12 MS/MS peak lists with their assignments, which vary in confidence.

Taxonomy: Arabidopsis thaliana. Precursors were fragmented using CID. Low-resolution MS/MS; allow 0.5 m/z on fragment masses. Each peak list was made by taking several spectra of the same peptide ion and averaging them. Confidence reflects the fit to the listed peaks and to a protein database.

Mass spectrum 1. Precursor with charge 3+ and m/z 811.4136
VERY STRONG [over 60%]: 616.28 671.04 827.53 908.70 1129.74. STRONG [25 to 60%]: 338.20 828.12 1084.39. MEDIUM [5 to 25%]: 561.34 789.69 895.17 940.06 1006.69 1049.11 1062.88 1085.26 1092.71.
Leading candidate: [iTRAQ8plex]-QYLAPYTGAALAEYFMYR [0.60]
Ions assigned: 338.20: y2; 616.28: y4; 671.04: b10(2+); 908.70: y6; 1092.71: y8; 1129.74: b17(2+)

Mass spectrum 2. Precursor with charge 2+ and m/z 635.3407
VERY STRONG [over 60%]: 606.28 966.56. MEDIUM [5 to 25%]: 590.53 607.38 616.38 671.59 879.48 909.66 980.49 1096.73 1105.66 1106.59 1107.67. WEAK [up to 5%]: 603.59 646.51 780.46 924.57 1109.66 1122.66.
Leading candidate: [iTRAQ8plex]-SVDFAVGDR [0.90]
Modified residues: an iTRAQ 8-plex tag on the N-terminus | Protein match: Eukaryotic translation initiation factor 3 subunit I (TIF3I1, Q38884) | Species: Arabidopsis thaliana | Order not fixed by the main ion series: S1-D3, F4-G7, D8-R9
Ions assigned: 606.28: b3; 607.38: b3 M+1; 646.51: y6-18; 980.49: b7

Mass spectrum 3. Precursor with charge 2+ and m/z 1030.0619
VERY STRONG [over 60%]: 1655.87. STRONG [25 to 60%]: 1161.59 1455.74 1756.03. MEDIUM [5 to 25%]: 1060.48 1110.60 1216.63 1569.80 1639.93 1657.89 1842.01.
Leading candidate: [iTRAQ8plex]-VSLFFTESPTNPFLR [0.90]
Modified residues: an iTRAQ 8-plex tag on the N-terminus | Order not fixed by the main ion series: S2-L3, E7-R15
Ions assigned: 1060.48: y9; 1110.60: b7-18; 1161.59: y10; 1455.74: y12; 1655.87: y14

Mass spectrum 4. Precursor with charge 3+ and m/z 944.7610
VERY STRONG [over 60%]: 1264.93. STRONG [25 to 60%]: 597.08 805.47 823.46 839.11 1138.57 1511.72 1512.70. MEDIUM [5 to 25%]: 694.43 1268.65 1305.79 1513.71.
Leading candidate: [iTRAQ8plex]-NAWESMDEEDERVDEYGLGQR [0.60]
Ions assigned: 597.08: y10(2+); 805.47: b4; 839.11: y14-18(2+); 1138.57: b7; 1511.72: b10; 1512.70: b10 M+1

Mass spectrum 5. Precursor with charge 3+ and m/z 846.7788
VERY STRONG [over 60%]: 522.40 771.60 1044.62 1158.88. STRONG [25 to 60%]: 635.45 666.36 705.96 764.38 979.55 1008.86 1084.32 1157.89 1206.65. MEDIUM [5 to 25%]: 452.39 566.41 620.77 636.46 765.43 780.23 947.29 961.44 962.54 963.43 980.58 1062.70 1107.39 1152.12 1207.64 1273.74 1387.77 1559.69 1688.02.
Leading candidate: [iTRAQ8plex]-DFVSAMESSSTIQSEIAK[iTRAQ8plex] [0.90]
Modified residues: an iTRAQ 8-plex tag on the N-terminus and an iTRAQ 8-plex tag on K18 | Protein match: Serine hydroxymethyltransferase 1, mitochondrial (SHM1, Q9SZJ5) | Species: Arabidopsis thaliana | Order not fixed by the main ion series: D1-V3, S4-I12
Ions assigned: 522.40: y2; 620.77: b9-18(2+); 635.45: y3; 636.46: y3 M+1; 666.36: b3; 764.38: y4; 765.43: y4 M+1; 771.60: b12-18(2+); 780.23: b12(2+); 962.54: y6-17; 963.43: y6-17 M+1; 979.55: y6; 980.58: y6 M+1; 1008.86: b16(2+); 1044.62: b17(2+); 1559.69: b12; 1688.02: b13

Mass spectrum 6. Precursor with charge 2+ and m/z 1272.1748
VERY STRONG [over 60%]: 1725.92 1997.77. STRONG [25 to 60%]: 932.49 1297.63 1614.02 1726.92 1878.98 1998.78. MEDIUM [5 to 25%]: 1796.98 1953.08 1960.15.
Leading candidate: [iTRAQ8plex]-FC[Carbamidomethyl]GFDHIDSLIDATVPK[iTRAQ8plex] [0.60]
Ions assigned: 1878.98: b14-18

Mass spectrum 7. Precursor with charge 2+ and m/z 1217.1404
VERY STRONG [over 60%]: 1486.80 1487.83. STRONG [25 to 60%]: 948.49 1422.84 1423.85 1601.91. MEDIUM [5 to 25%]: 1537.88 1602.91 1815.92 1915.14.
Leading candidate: [iTRAQ8plex]-VDVVDDPELLELVEM[Oxidation]ELR [0.60]
Ions assigned: 1486.80: y12; 1487.83: y12 M+1; 1601.91: y13; 1602.91: y13 M+1; 1815.92: y15; 1915.14: y16

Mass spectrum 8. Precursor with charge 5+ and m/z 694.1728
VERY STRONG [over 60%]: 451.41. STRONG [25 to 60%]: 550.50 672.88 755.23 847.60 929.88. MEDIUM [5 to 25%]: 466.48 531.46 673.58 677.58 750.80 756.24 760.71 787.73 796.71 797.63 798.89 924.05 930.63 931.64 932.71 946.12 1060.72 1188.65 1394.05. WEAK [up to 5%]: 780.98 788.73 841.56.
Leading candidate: [iTRAQ8plex]-TILDAIEQVGGIYVVTADHGNAEDMVK[iTRAQ8plex] [0.90]
Modified residues: an iTRAQ 8-plex tag on the N-terminus and an iTRAQ 8-plex tag on K27 | Protein match: Probable 2,3-bisphosphoglycerate-independent phosphoglycerate mutase 2 (PGM2, Q9M9K1) | Species: Arabidopsis thaliana | Order not fixed by the main ion series: T1-L3, D4-I6, V9-G10, G11-D24
Ions assigned: 451.41: y1; 466.48: b6(2+); 550.50: y2; 672.88: b10(2+); 760.71: y19(3+); 796.71: y12(2+) or y4; 929.88: b15-18(2+); 931.64: b6; 932.71: b6 M+1; 946.12: y24(3+); 1060.72: b7; 1188.65: b8; 1394.05: b24(2+)

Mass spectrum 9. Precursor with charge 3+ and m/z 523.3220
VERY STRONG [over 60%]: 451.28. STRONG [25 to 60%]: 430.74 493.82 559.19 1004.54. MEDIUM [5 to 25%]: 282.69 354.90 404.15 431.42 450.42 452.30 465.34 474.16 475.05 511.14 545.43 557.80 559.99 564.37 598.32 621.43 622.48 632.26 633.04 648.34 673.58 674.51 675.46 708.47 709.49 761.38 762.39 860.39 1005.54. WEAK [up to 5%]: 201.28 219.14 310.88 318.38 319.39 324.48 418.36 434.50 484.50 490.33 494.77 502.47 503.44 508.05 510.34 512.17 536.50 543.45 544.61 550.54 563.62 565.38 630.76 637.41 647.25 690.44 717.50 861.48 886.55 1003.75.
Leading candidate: [iTRAQ8plex]-IDDIVSGIK[iTRAQ8plex] [0.99]
Modified residues: an iTRAQ 8-plex tag on the N-terminus and an iTRAQ 8-plex tag on K9 | Protein match: T-complex protein 1 subunit gamma (CCT3, Q84WV1) | Species: Arabidopsis thaliana | Order not fixed by the main ion series: none
Ions assigned: 282.69: y2(2+); 354.90: y4(2+); 418.36: b1; 430.74: b5(2+); 451.28: y1; 452.30: y1 M+1; 465.34: b6-18(2+); 474.16: b6(2+); 493.82: b7-18(2+); 559.19: b8(2+); 564.37: y2; 565.38: y2 M+1; 621.43: y3; 622.48: y3 M+1; 648.34: b3; 690.44: y4-18; 708.47: y4; 709.49: y4 M+1; 761.38: b4; 762.39: b4 M+1; 860.39: b5; 861.48: b5 M+1; 1004.54: b7; 1005.54: b7 M+1

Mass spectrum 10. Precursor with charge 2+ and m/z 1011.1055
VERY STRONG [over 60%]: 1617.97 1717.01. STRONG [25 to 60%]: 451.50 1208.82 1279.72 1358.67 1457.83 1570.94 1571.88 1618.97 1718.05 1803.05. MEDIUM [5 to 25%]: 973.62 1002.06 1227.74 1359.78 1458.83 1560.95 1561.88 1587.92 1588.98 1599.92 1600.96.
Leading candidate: [iTRAQ8plex]-VGPALAC[Carbamidomethyl]GNTIVLK[iTRAQ8plex] [0.99]
Modified residues: an iTRAQ 8-plex tag on the N-terminus, carbamidomethylation on C7 and an iTRAQ 8-plex tag on K14 | Protein match: Aldehyde dehydrogenase family 2 member B4, mitochondrial (ALDH2B4, Q9SU63) | Species: Arabidopsis thaliana | Order not fixed by the main ion series: P3-L5, G8-I11
Ions assigned: 451.50: y1; 973.62: b7; 1002.06: precursor-18(2+); 1208.82: y8; 1227.74: b10-18; 1279.72: y9; 1358.67: b11; 1359.78: b11 M+1; 1457.83: b12; 1458.83: b12 M+1; 1560.95: y12; 1561.88: y12 M+1; 1570.94: b13; 1571.88: b13 M+1; 1599.92: y13-18; 1600.96: y13-17; 1617.97: y13; 1618.97: y13 M+1

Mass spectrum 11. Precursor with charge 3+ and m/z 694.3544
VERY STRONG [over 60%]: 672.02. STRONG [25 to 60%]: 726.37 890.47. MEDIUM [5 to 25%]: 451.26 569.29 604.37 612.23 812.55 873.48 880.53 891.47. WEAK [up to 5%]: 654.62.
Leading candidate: [iTRAQ8plex]-MIDEEGVIQSTDVNAR [0.60]
Ions assigned: 873.48: y8-17; 890.47: y8; 891.47: y8 M+1

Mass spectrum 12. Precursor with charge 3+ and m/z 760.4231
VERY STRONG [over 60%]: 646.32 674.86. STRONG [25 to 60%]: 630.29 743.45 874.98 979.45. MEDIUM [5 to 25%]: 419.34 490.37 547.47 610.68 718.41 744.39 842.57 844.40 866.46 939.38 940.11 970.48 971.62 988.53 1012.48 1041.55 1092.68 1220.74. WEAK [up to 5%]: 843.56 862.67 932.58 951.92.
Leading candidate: [iTRAQ8plex]-DLFEGILQAGSTIVENLR [0.90]
Modified residues: an iTRAQ 8-plex tag on the N-terminus | Protein match: Acetyl-CoA carboxylase 1 (ACC1, Q38970) | Species: Arabidopsis thaliana | Order not fixed by the main ion series: D1-G5, N16-R18
Ions assigned: 490.37: b6(2+); 630.29: y5; 646.32: b9(2+); 674.86: b10(2+); 718.41: b11(2+); 743.45: y6; 744.39: y6 M+1; 844.40: y7; 866.46: b5; 874.98: b14(2+); 939.38: b15(2+); 970.48: y9-18; 971.62: y9-18 M+1; 979.45: b6; 988.53: y9; 1041.55: y10-18; 1092.68: b7; 1220.74: b8